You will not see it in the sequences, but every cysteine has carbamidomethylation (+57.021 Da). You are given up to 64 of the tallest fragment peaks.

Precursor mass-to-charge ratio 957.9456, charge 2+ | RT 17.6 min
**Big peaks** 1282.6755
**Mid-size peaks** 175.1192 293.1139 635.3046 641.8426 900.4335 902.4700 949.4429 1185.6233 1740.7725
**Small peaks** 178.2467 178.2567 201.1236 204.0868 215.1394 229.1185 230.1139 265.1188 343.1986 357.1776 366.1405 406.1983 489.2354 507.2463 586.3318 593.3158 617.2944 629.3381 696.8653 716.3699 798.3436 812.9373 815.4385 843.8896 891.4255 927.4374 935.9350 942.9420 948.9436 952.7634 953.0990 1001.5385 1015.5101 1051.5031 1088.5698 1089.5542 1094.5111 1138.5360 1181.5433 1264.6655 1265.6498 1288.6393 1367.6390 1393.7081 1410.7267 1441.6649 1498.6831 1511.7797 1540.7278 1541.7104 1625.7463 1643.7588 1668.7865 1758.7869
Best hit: no peptide assigned
Observed mass: 1913.877 Da

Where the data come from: Species: Homo sapiens. Conditions of this sample: material: blood plasma IgG; clinical group: healthy control. Digestion: trypsin. Acquisition details: instrument Orbitrap Fusion Lumos, fragmentation HCD.